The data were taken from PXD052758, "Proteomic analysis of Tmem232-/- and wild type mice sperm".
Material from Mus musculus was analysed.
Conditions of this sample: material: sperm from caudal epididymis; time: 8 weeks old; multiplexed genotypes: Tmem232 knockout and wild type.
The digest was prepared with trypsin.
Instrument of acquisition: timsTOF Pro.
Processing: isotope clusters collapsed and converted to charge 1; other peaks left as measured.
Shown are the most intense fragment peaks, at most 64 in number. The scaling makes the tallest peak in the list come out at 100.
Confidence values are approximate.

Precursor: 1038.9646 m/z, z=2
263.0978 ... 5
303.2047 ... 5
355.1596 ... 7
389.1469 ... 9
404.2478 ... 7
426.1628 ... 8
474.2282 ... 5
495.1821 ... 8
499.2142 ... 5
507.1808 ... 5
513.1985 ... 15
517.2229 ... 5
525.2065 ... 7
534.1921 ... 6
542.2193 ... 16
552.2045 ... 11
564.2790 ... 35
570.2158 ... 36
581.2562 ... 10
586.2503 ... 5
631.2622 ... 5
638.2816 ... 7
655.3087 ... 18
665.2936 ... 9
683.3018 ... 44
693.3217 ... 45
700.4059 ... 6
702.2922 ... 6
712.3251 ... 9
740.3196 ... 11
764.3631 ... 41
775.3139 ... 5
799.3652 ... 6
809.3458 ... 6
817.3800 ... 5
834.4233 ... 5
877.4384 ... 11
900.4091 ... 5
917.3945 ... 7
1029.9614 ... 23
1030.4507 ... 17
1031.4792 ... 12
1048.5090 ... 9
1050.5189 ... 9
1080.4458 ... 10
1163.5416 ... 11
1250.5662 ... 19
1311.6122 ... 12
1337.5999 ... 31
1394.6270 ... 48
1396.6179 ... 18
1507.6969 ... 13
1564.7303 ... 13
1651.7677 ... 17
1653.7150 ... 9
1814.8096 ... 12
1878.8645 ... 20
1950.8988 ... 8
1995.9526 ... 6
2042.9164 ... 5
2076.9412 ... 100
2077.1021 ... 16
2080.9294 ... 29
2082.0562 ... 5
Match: FDYSGIGSSDGNLAEC[Carbamidomethyl]TVGK
Probability: 99%
Modified residues: carbamidomethylation on C16
Elemental formula: C87H133N23O34S
Precursor error: +1.9 ppm
Matched intensity: 61%
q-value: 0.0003
Source protein: Palmitoyl-protein thioesterase ABHD10, mitochondrial (Abhd10, Q6PE15)
Protein positions: 101-120
Observed mass: 2075.915 Da
Residues the ladder does not order: F1-D2, G11-N12, V18-K20
Ion assignments:
263.0978 ... 5 (b2)
303.2047 ... 5 (y3)
355.1596 ... 7 (?)
389.1469 ... 9 (?)
404.2478 ... 7 (y4)
426.1628 ... 8 (b3)
474.2282 ... 5 (?)
495.1821 ... 8 (b4-H2O)
499.2142 ... 5 (?)
507.1808 ... 5 (?)
513.1985 ... 15 (b4)
517.2229 ... 5 (?)
525.2065 ... 7 (?)
534.1921 ... 6 (?)
542.2193 ... 16 (a5)
552.2045 ... 11 (b5-H2O)
564.2790 ... 35 (y5)
570.2158 ... 36 (b5)
581.2562 ... 10 (?)
586.2503 ... 5 (?)
631.2622 ... 5 (?)
638.2816 ... 7 (?)
655.3087 ... 18 (a6)
665.2936 ... 9 (b6-H2O)
683.3018 ... 44 (b6)
693.3217 ... 45 (y6)
700.4059 ... 6 (?)
702.2922 ... 6 (?)
712.3251 ... 9 (a7)
740.3196 ... 11 (b7)
764.3631 ... 41 (y7)
775.3139 ... 5 (?)
799.3652 ... 6 (?)
809.3458 ... 6 (b8-H2O)
817.3800 ... 5 (y17-H2O 2+)
834.4233 ... 5 (?)
877.4384 ... 11 (y8)
900.4091 ... 5 (?)
917.3945 ... 7 (?)
1029.9614 ... 23 (precursor-H2O 2+)
1030.4507 ... 17 (precursor-NH3 2+)
1031.4792 ... 12 (y10-NH3)
1048.5090 ... 9 (y10)
1050.5189 ... 9 (?)
1080.4458 ... 10 (?)
1163.5416 ... 11 (y11)
1250.5662 ... 19 (y12)
1311.6122 ... 12 (?)
1337.5999 ... 31 (y13)
1394.6270 ... 48 (y14)
1396.6179 ... 18 (?)
1507.6969 ... 13 (y15)
1564.7303 ... 13 (y16)
1651.7677 ... 17 (y17)
1653.7150 ... 9 (?)
1814.8096 ... 12 (y18)
1878.8645 ... 20 (?)
1950.8988 ... 8 (?)
1995.9526 ... 6 (?)
2042.9164 ... 5 (?)
2076.9412 ... 100 (?)
2077.1021 ... 16 (?)
2080.9294 ... 29 (?)
2082.0562 ... 5 (?)